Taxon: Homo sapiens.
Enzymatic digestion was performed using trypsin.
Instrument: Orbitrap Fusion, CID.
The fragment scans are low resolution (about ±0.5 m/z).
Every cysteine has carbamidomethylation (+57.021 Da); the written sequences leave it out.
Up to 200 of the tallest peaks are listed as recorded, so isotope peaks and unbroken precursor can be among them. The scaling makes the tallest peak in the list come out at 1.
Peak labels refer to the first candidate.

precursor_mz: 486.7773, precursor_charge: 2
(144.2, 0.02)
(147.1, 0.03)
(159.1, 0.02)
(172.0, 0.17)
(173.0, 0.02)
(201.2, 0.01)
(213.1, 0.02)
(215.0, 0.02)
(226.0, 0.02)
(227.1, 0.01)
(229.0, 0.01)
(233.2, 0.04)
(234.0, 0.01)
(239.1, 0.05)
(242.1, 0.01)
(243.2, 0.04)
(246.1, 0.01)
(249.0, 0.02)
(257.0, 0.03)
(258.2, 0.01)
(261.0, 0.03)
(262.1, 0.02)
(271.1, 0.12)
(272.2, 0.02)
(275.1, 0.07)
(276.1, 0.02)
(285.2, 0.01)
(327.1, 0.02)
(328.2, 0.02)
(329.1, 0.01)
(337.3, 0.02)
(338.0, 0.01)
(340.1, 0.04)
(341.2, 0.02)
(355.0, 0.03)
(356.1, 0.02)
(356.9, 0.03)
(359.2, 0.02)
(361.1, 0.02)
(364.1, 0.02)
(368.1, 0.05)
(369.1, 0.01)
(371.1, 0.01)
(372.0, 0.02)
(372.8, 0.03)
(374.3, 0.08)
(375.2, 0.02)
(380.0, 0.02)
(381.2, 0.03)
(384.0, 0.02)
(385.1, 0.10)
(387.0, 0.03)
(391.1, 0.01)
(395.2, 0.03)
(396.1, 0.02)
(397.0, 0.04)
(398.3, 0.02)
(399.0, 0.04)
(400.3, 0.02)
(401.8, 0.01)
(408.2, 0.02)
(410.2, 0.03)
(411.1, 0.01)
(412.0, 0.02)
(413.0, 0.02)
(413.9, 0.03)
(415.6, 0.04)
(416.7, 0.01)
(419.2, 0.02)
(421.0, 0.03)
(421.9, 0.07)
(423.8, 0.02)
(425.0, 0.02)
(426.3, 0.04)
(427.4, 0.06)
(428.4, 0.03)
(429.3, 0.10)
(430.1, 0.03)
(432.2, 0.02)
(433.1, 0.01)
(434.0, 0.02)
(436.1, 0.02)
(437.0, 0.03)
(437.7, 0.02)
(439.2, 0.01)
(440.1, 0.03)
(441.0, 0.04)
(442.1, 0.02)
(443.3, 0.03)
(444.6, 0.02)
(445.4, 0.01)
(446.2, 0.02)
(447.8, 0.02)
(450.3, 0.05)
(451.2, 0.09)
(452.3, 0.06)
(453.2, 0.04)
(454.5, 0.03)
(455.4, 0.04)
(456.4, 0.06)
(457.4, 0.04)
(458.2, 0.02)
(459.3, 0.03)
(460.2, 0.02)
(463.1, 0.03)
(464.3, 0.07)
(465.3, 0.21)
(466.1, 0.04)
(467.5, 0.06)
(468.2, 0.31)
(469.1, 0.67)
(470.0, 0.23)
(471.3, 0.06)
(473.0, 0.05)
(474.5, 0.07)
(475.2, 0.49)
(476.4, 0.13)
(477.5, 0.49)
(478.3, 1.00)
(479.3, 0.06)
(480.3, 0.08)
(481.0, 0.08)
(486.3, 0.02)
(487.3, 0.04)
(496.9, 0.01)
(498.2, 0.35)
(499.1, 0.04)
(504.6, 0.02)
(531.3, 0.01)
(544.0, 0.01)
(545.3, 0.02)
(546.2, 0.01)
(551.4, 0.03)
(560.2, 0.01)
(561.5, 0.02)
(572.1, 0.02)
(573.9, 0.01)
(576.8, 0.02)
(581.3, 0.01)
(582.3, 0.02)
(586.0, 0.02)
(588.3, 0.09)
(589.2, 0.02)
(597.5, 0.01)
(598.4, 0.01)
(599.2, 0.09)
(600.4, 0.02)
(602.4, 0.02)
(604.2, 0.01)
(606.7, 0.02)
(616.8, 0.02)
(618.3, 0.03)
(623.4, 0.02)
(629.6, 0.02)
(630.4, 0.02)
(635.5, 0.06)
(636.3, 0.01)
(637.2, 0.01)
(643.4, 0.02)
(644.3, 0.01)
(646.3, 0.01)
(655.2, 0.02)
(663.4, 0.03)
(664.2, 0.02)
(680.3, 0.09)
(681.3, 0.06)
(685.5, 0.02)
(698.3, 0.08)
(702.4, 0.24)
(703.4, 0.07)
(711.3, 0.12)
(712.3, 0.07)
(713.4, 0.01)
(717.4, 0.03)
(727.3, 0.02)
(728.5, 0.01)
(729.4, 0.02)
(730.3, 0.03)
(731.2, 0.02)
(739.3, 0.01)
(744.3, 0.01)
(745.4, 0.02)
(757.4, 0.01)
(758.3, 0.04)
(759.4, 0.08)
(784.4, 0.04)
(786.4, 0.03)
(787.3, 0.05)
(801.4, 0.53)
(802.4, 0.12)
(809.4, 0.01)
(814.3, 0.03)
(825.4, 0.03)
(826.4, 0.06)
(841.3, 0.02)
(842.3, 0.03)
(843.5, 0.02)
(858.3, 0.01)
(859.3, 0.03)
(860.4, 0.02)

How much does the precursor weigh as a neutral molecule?
That works out to 971.540 Da: (m/z − 1.00728) × 2.

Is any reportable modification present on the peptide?
Yes, this peptide has carbamylation on the N-terminus.

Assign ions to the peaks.
147.1  y1 +K
275.1  y2 +Q
374.3  y3 +V
475.2  y4 +T
588.3  y5 +I
702.4  y6 +N
801.4  y7 +V
172.0  b1 +[+43.0058]-Q
271.1  b2 +V
385.1  b3 +N
498.2  b4 +I
599.2  b5 +T
698.3  b6 +V
826.4  b7 +Q
784.4  y7-NH3
368.1  b3-NH3
680.3  b6-H2O
477.5  precursor-H2O++
369.1  b3-NH3 13C
375.2  y3 13C
476.4  y4 13C
499.1  b4 13C
589.2  y5 13C
600.4  b5 13C
703.4  y6 13C
802.4  y7 13C

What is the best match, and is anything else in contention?
[+43.0058]-QVNITVQK, probability 90%

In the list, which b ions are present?
b1, b2, b3, b4, b5, b6 and b7.

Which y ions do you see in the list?
y1, y2, y3, y4, y5, y6 and y7.

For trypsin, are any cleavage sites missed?
Missed cleavages: none.

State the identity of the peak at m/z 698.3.
Peak at m/z 698.3, assigned b6: the first 6 residues (QVNITV), charge 1+.